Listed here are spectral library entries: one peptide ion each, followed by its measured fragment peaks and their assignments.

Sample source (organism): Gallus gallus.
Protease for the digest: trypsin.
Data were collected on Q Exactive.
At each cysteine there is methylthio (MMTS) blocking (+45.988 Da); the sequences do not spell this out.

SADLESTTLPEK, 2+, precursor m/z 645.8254
102.055 ... 10% = immonium E, 110.072 ... 31%, 120.081 ... 21%, 129.100 ... 39%, 130.078 ... 12%, 131.082 ... 32% = a2, 136.075 ... 49%, 147.103 ... 29%, 159.078 ... 32% = b2, 166.068 ... 15%,
173.115 ... 9%, 175.119 ... 11%, 201.113 ... 33%, 215.140 ... 44%, 227.088 ... 8%, 229.124 ... 13%, 239.115 ... 17%, 243.134 ... 45%, 244.144 ... 28%, 257.141 ... 14%,
268.108 ... 13%, 274.104 ... 60% = b3, 285.135 ... 88%, 296.130 ... 8%, 303.134 ... 11%, 359.200 ... 11%, 373.209 ... 60% = y3, 386.183 ... 17%, 522.279 ... 8%, 546.294 ... 8%,
562.281 ... 24%, 565.028 ... 34%, 571.285 ... 24%, 596.305 ... 18%, 635.816 ... 71%, 637.849 ... 12%, 639.003 ... 25%, 675.344 ... 11%, 688.384 ... 8% = y6, 708.856 ... 19%,
711.397 ... 10%, 754.912 ... 33%, 764.369 ... 8%, 773.379 ... 16%, 775.421 ... 47% = y7, 789.375 ... 29%, 797.861 ... 19%, 812.423 ... 50%, 838.404 ... 15%, 846.915 ... 100%,
860.420 ... 19%, 884.948 ... 8%, 886.447 ... 9% = y8-H2O, 891.412 ... 11%, 893.957 ... 25%, 902.947 ... 34%, 904.461 ... 76% = y8, 911.435 ... 42%, 931.462 ... 17%, 986.491 ... 18%,
1004.506 ... 97%, 1017.544 ... 17% = y9, 1132.575 ... 24% = y10, 1159.567 ... 11%
Conf.: confident

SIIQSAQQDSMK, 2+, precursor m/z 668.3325
101.071 ... 14% = immonium Q, 104.053 ... 6% = immonium M, 110.072 ... 17%, 120.081 ... 9%, 129.099 ... 23%, 131.114 ... 13%, 136.076 ... 10%, 141.090 ... 7%, 147.110 ... 22% = y1, 157.097 ... 7%,
159.081 ... 4%, 169.107 ... 9%, 171.092 ... 6%, 173.121 ... 100%, 175.119 ... 14%, 183.128 ... 4%, 185.104 ... 14%, 187.089 ... 4%, 199.143 ... 16%, 201.124 ... 54% = b2,
214.138 ... 6%, 216.101 ... 5%, 223.139 ... 4%, 228.134 ... 4%, 235.120 ... 7%, 238.120 ... 4%, 240.120 ... 6%, 242.149 ... 24% = internal IQ, 244.127 ... 4%, 256.129 ... 8%,
258.145 ... 4%, 261.126 ... 4% = y2-NH3, 272.171 ... 3%, 276.155 ... 4%, 278.153 ... 4% = y2, 283.176 ... 3%, 287.135 ... 5% = internal QSA, 296.198 ... 3% = b3-H2O, 311.170 ... 6% = internal IQS-H2O, 314.205 ... 7% = b3,
329.183 ... 6% = internal IQS, 359.029 ... 5%, 365.185 ... 11% = y3, 386.203 ... 3%, 439.240 ... 4%, 472.278 ... 15%, 480.215 ... 12% = y4, 502.727 ... 13% = y9-H2O(2+), 550.757 ... 4%, 569.305 ... 9%,
608.272 ... 13% = y5, 691.317 ... 5%, 736.328 ... 13% = y6, 804.404 ... 5%, 807.367 ... 19% = y7, 872.474 ... 5%, 876.375 ... 5%, 894.397 ... 68% = y8, 917.489 ... 12%, 1005.432 ... 29% = y9-NH3,
1022.458 ... 26% = y9, 1078.622 ... 4%, 1106.520 ... 5%, 1135.544 ... 19% = y10
Conf.: confident

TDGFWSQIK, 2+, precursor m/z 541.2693
101.073 ... 30%, 102.055 ... 11%, 105.066 ... 4%, 110.072 ... 28%, 120.081 ... 100% = immonium F, 127.068 ... 7%, 129.084 ... 59%, 130.082 ... 25%, 136.076 ... 27%, 138.058 ... 5%,
143.095 ... 16%, 144.071 ... 4%, 145.087 ... 14%, 147.113 ... 31% = y1, 153.066 ... 3%, 155.082 ... 11%, 157.122 ... 10%, 159.093 ... 34% = immonium W, 169.134 ... 4%, 171.080 ... 43%,
173.093 ... 15%, 175.115 ... 19%, 177.102 ... 12%, 183.132 ... 7%, 185.122 ... 12%, 187.123 ... 17%, 189.087 ... 32% = a2, 191.119 ... 5%, 200.106 ... 25%, 205.097 ... 6%,
217.084 ... 40% = b2, 219.126 ... 6%, 223.107 ... 6%, 230.102 ... 5%, 233.154 ... 9%, 242.163 ... 7%, 244.165 ... 6%, 251.124 ... 6%, 262.127 ... 12%, 274.101 ... 19% = b3,
276.155 ... 6%, 285.192 ... 5%, 288.201 ... 3%, 313.187 ... 6%, 329.183 ... 3% = internal SQI, 357.155 ... 4%, 371.230 ... 9% = y3-NH3, 375.167 ... 8%, 384.167 ... 4% = internal WSQ-H2O, 391.177 ... 5% = internal GFW,
393.178 ... 6%, 402.178 ... 10% = internal WSQ, 411.139 ... 10%, 460.287 ... 8%, 475.288 ... 27% = y4, 485.771 ... 8%, 652.291 ... 17%, 659.397 ... 5%, 661.363 ... 45% = y5, 717.387 ... 5%,
742.458 ... 13%, 766.375 ... 17%, 865.461 ... 24% = y7, 980.479 ... 10% = y8
Conf.: confident

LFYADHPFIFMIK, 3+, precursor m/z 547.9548
102.055 ... 5%, 104.056 ... 11%, 110.072 ... 31% = immonium H, 120.081 ... 100% = immonium F, 130.086 ... 16% = y1-NH3, 136.076 ... 35% = immonium Y, 147.113 ... 24% = y1, 173.110 ... 2%, 175.119 ... 5%, 185.116 ... 2%,
187.115 ... 3%, 209.124 ... 2%, 217.128 ... 8%, 225.098 ... 7% = internal DH-CO, 228.113 ... 3%, 233.165 ... 46% = a2, 245.131 ... 10% = internal PF, 253.093 ... 8% = internal DH, 261.157 ... 10% = b2, 266.125 ... 3%,
279.117 ... 3% = internal FM, 283.144 ... 8% = internal FY-CO, 304.160 ... 4%, 311.139 ... 3% = internal FY, 324.131 ... 6% = internal ADH, 358.211 ... 7% = internal PFI, 408.225 ... 2% = internal FIF, 417.248 ... 4%, 448.260 ... 2% = y7(2+), 459.200 ... 11%,
477.284 ... 3%, 482.241 ... 2%, 487.194 ... 8% = internal YADH, 505.276 ... 8%, 516.790 ... 3% = y8(2+), 518.294 ... 10%, 538.306 ... 6% = y4, 560.325 ... 2%, 574.305 ... 2% = y9(2+), 606.266 ... 3%,
609.817 ... 4% = y10(2+), 634.262 ... 4%, 636.322 ... 8% = internal PFIFM, 647.336 ... 7%, 651.386 ... 3% = y5, 691.353 ... 9% = y11(2+), 708.329 ... 6%, 718.375 ... 5%, 731.314 ... 5%, 749.405 ... 3% = internal PFIFMI,
757.364 ... 3%, 764.883 ... 4% = y12(2+), 775.395 ... 9%, 798.460 ... 4% = y6, 828.404 ... 3%, 844.400 ... 8% = b7, 895.511 ... 24% = y7, 959.444 ... 2%, 963.468 ... 4% = a8, 991.468 ... 15% = b8,
1032.564 ... 2% = y8, 1122.507 ... 8%, 1138.526 ... 4%, 1269.564 ... 4%
Conf.: confident

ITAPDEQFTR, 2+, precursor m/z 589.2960
101.072 ... 27% = immonium Q, 102.054 ... 9% = immonium E, 110.072 ... 36%, 120.081 ... 20% = immonium F, 129.098 ... 51%, 130.078 ... 18%, 136.076 ... 100%, 141.095 ... 10%, 145.089 ... 8%, 147.102 ... 33%,
159.089 ... 9%, 167.086 ... 9%, 169.115 ... 10%, 171.108 ... 13%, 173.110 ... 10%, 175.119 ... 42% = y1, 181.094 ... 33%, 183.142 ... 12%, 185.120 ... 9%, 187.141 ... 24% = a2,
197.127 ... 51% = b2-H2O, 199.120 ... 12%, 207.111 ... 28%, 209.047 ... 11%, 213.100 ... 12%, 215.134 ... 32%, 223.156 ... 10%, 225.102 ... 22%, 237.048 ... 19%, 251.150 ... 21%,
258.123 ... 18%, 260.181 ... 11%, 268.165 ... 13% = b3-H2O, 278.118 ... 8%, 292.129 ... 15%, 328.183 ... 9%, 329.189 ... 14%, 358.633 ... 13%, 369.208 ... 9%, 373.210 ... 15%,
422.233 ... 18%, 446.712 ... 48% = y7(2+), 460.241 ... 21%, 474.284 ... 10%, 489.277 ... 8%, 551.294 ... 9% = y4, 579.278 ... 9%, 625.328 ... 7%, 642.355 ... 9%, 654.359 ... 35%,
662.327 ... 21% = y5-H2O, 666.395 ... 8%, 680.337 ... 27% = y5, 691.327 ... 8%, 701.419 ... 8%, 735.894 ... 75%, 791.411 ... 14%, 795.363 ... 19% = y6, 843.458 ... 17%, 892.415 ... 63% = y7,
903.417 ... 16%, 950.486 ... 12%, 963.451 ... 31% = y8, 1064.496 ... 19% = y9
Conf.: confident

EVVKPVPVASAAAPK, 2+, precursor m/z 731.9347
102.052 ... 3%, 110.071 ... 7%, 115.087 ... 2%, 129.102 ... 100% = y1-H2O, 136.076 ... 6%, 141.078 ... 3%, 147.111 ... 13% = y1, 167.093 ... 3%, 169.127 ... 9%, 175.119 ... 16%,
178.061 ... 3%, 183.136 ... 8%, 185.128 ... 2%, 195.089 ... 11%, 197.129 ... 7% = internal PV, 199.158 ... 4%, 201.124 ... 26% = a2, 204.135 ... 3%, 217.082 ... 2%, 226.149 ... 9%,
229.121 ... 46% = b2, 244.166 ... 41% = y2, 266.125 ... 3%, 268.166 ... 6% = internal PVA, 271.177 ... 3%, 282.181 ... 2%, 301.129 ... 3%, 310.178 ... 4% = b3-H2O, 312.156 ... 3%, 315.202 ... 5% = y3,
325.222 ... 7% = internal VKP, 328.187 ... 8% = b3, 353.219 ... 3%, 355.200 ... 4% = internal PVAS, 357.186 ... 6%, 373.209 ... 14%, 389.251 ... 17%, 406.238 ... 7% = y9(2+), 417.216 ... 9%, 426.235 ... 5% = internal PVASA,
494.797 ... 8% = b10-H2O(2+), 497.275 ... 7% = internal PVASAA, 503.291 ... 2%, 530.315 ... 5% = b11-H2O(2+), 550.302 ... 3%, 568.333 ... 15%, 652.406 ... 4% = b6, 693.393 ... 7%, 722.932 ... 7% = prec-H2O(2+), 764.432 ... 17%,
811.468 ... 30% = y9, 887.412 ... 4%, 892.523 ... 5% = y10-H2O, 938.456 ... 4%, 1007.590 ... 85% = y11, 1067.506 ... 3%, 1135.685 ... 9% = y12, 1196.543 ... 4%, 1219.700 ... 5% = b13, 1267.578 ... 7%
Conf.: confident